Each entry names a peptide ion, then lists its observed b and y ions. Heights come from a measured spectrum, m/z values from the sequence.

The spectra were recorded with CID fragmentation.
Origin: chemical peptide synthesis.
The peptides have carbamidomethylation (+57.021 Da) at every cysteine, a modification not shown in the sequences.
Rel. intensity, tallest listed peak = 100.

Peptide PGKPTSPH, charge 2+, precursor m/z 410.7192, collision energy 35
155.081, int 4 [b2]
156.077, int 17 [y1]
253.130, int 15 [y2]
283.176, int 35 [b3]
333.184, int 2 [b7^2+]
333.682, int 18 [y6^2+]
340.162, int 5 [y3]
362.193, int 7 [y7^2+]
380.229, int 4 [b4]
441.209, int 3 [y4]
481.277, int 3 [b5]
538.262, int 100 [y5]
568.309, int 8 [b6]
665.362, int 8 [b7]
666.357, int 7 [y6]
723.378, int 9 [y7]

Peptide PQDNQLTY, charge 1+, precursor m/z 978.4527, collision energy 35
341.146, int 49 [b3]
396.213, int 1 [y3]
455.188, int 51 [b4]
524.271, int 2 [y4]
583.247, int 85 [b5]
638.314, int 4 [y5]
696.331, int 100 [b6]
753.341, int 11 [y6]
797.379, int 59 [b7]
881.400, int 3 [y7]

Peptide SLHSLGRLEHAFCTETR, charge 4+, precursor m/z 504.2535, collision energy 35
175.119, int 2 [y1]
201.123, int 3 [b2]
251.145, int 2 [b7^3+]
276.167, int 18 [y2]
333.647, int 4 [y5^2+]
338.182, int 3 [b3]
377.540, int 6 [b10^3+]
401.219, int 7 [b11^3+]
405.209, int 6 [y3]
407.182, int 6 [y6^2+]
432.756, int 4 [b8^2+]
442.700, int 2 [y7^2+]
450.242, int 27 [b12^3+]
473.898, int 6 [y11^3+]
492.905, int 9 [y12^3+]
497.277, int 1 [b9^2+]
530.600, int 2 [y13^3+]
537.268, int 2 [b14^3+]
538.298, int 1 [b5]
559.611, int 27 [y14^3+]
565.807, int 23 [b10^2+]
575.751, int 3 [y9^2+]
580.283, int 8 [b15^3+]
601.325, int 16 [b11^2+]
605.297, int 100 [y15^3+]
632.293, int 3 [y10^2+]
642.992, int 1 [y16^3+]
666.288, int 21 [y5]
674.860, int 8 [b12^2+]
754.875, int 1 [b13^2+]
795.396, int 2 [y13^2+]
805.399, int 1 [b14^2+]
813.356, int 4 [y6]
838.912, int 3 [y14^2+]
884.393, int 1 [y7]
993.548, int 1 [b9]

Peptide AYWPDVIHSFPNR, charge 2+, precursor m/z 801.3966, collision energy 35
289.162, int 1 [y2]
379.191, int 2 [y6^2+]
386.215, int 14 [y3]
421.187, int 5 [b3]
435.733, int 1 [y7^2+]
485.267, int 5 [y8^2+]
518.240, int 3 [b4]
533.283, int 14 [y4]
542.780, int 4 [y9^2+]
591.307, int 100 [y10^2+]
620.315, int 30 [y5]
633.267, int 3 [b5]
657.319, int 2 [b11^2+]
684.346, int 69 [y11^2+]
714.341, int 3 [b12^2+]
732.335, int 12 [b6]
757.374, int 44 [y6]
765.878, int 9 [y12^2+]
845.419, int 8 [b7]
870.458, int 24 [y7]
969.526, int 11 [y8]
982.478, int 17 [b8]
1069.510, int 13 [b9]
1084.553, int 13 [y9]
1181.606, int 84 [y10]
1216.579, int 14 [b10]
1367.686, int 5 [y11]
1427.674, int 4 [b12]

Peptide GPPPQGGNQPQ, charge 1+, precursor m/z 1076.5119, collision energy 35
477.246, int 7 [b5]
534.267, int 6 [b6]
591.289, int 3 [b7]
600.274, int 3 [y6]
705.331, int 7 [b8]
728.332, int 2 [y7]
825.385, int 9 [y8]
833.390, int 36 [b9]
922.438, int 100 [y9]
930.443, int 4 [b10]
1019.490, int 4 [y10]

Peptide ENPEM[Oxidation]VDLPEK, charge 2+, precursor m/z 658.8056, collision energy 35
244.093, int 4 [b2]
276.155, int 1 [y2]
301.163, int 1 [y5^2+]
373.208, int 31 [y3]
486.292, int 12 [y4]
537.263, int 100 [y9^2+]
594.284, int 2 [y10^2+]
601.319, int 21 [y5]
617.224, int 5 [b5]
700.388, int 16 [y6]
716.292, int 2 [b6]
831.319, int 3 [b7]
847.423, int 6 [y7]
944.403, int 6 [b8]
976.466, int 2 [y8]
1041.456, int 1 [b9]
1073.518, int 17 [y9]

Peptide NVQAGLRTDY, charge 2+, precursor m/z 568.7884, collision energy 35
182.081, int 8 [y1]
214.119, int 19 [b2]
297.108, int 7 [y2]
342.177, int 23 [b3]
362.685, int 1 [y6^2+]
370.214, int 4 [b7^2+]
398.156, int 13 [y3]
413.214, int 28 [b4]
420.738, int 1 [b8^2+]
462.233, int 34 [y8^2+]
470.236, int 7 [b5]
478.251, int 67 [b9^2+]
511.767, int 10 [y9^2+]
554.257, int 40 [y4]
583.320, int 17 [b6]
667.341, int 12 [y5]
724.362, int 67 [y6]
739.421, int 27 [b7]
795.400, int 71 [y7]
840.469, int 13 [b8]
923.458, int 100 [y8]
955.496, int 18 [b9]